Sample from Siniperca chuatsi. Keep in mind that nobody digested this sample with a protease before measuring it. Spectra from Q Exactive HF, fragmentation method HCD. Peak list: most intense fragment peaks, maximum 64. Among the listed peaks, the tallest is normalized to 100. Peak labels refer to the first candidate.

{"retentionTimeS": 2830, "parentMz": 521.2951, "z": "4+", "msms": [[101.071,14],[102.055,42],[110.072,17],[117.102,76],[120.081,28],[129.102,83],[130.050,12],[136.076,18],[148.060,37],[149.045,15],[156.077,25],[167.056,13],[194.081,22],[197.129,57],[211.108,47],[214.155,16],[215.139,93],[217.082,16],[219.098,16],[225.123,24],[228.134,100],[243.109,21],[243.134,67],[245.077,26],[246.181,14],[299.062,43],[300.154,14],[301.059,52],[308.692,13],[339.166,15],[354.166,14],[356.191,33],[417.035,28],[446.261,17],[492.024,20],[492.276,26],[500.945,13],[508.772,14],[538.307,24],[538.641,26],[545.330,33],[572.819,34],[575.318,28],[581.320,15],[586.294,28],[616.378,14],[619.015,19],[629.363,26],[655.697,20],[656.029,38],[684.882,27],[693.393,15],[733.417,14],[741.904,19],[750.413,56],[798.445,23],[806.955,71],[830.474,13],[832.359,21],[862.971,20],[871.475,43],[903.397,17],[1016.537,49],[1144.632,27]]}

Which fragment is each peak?
Imm-Q (101.071); Imm-E (102.055); y1-H2O (130.050); y1 (148.060); b2-NH3 (211.108); y2 (219.098); b2 (228.134); y5++ (308.692); int(LNQ) (356.191); y9++ (508.772); y14+++ (538.307); y14+++ isotope (538.641); y10++ (572.819); y15+++ (581.320); y5 (616.378); y16+++ (619.015); y11++ (629.363); y12-NH3++ (684.882); y12++ (693.393); y13-NH3++ (741.904); y13++ (750.413); y14-NH3++ (798.445); y14++ (806.955); y7 (830.474); y15-NH3++ (862.971); y15++ (871.475); y9 (1016.537); y10 (1144.632)

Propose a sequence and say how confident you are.
VQLELNQIKGEVDRKLAE
Certainty: 0.99